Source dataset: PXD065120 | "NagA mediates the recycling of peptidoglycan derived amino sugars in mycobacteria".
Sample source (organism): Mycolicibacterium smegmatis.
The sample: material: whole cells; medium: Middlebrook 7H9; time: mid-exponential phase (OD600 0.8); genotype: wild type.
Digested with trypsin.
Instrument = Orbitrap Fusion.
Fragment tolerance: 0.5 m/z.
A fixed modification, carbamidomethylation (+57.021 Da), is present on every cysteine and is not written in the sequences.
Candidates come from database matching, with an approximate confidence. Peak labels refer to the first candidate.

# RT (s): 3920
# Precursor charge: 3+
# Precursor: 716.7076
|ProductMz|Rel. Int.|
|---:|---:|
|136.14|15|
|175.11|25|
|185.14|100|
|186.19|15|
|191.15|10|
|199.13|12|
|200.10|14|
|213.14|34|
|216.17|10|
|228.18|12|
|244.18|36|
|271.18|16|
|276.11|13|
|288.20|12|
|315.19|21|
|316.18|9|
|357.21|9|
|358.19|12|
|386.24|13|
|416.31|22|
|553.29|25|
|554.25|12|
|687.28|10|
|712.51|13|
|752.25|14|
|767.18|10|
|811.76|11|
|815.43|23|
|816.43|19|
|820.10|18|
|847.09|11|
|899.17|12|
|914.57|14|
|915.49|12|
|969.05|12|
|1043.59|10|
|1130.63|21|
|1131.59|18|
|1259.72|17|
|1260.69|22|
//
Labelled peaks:
m/z 175.11: y1
m/z 288.20: y2
m/z 416.31: y3
m/z 553.29: y4
m/z 815.43: y6
m/z 914.57: y7
m/z 1043.59: y8
m/z 1130.63: y9
m/z 1259.72: y10
m/z 811.76: y13^2
m/z 847.09: y14^2
m/z 213.14: b2
m/z 357.21: b4
m/z 271.18: y2-NH3
m/z 185.14: a2
m/z 136.14: immonium Y
m/z 554.25: y4 isotope
m/z 1131.59: y9 isotope
Proposed peptides: {"LVSGVAAQYESEVVYHQIR": "almost certain, 99%"}
Modifications: none; Chemical formula: C96H150N26O30; Calculated mass: 2147.1011 Da; Mass error: -0.1 ppm; Matched intensity: 55%; Source protein: FeS assembly protein SufB (sufB, A0QWZ9); Location: 127-145; Measured neutral mass: 2147.101 Da